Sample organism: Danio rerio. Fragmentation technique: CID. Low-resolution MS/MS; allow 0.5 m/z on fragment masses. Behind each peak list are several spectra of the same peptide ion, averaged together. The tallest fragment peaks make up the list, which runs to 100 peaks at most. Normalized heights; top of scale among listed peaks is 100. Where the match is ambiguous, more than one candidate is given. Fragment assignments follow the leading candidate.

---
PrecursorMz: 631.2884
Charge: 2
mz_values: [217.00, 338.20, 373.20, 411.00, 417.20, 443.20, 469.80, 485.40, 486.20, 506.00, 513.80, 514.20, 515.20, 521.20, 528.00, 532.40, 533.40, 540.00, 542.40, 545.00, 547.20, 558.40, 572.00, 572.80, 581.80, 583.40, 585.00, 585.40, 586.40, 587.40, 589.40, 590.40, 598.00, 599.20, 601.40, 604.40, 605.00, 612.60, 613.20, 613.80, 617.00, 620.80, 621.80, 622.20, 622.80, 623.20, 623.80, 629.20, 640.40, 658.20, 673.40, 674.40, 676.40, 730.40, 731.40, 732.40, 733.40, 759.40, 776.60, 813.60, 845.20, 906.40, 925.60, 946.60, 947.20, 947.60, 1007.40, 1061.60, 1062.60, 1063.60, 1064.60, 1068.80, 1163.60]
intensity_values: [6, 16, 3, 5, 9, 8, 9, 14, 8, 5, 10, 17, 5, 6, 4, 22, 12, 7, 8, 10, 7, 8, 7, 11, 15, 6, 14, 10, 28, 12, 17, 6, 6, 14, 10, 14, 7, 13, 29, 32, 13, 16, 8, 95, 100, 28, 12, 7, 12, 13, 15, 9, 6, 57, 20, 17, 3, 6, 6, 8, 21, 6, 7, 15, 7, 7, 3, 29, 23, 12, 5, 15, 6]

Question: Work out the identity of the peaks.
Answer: [(338.20, "y2+"), (417.20, "b4+"), (485.40, "y3+"), (514.20, "b5-H2O+"), (515.20, "b5-H2O+ iso1"), (532.40, "b5+"), (581.80, "y10++"), (586.40, "y4+"), (587.40, "y4+ iso1"), (589.40, "b6+"), (590.40, "b6+ iso1"), (622.20, "parent-H2O++"), (673.40, "y5+"), (674.40, "y5+ iso1"), (676.40, "b7+"), (730.40, "y6+"), (731.40, "y6+ iso1"), (759.40, "b8-H2O+"), (906.40, "b9-H2O+"), (946.60, "y8+"), (1061.60, "y9+"), (1062.60, "y9+ iso1")]

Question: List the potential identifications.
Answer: VTDTDGSTFYR
Probability: 0.99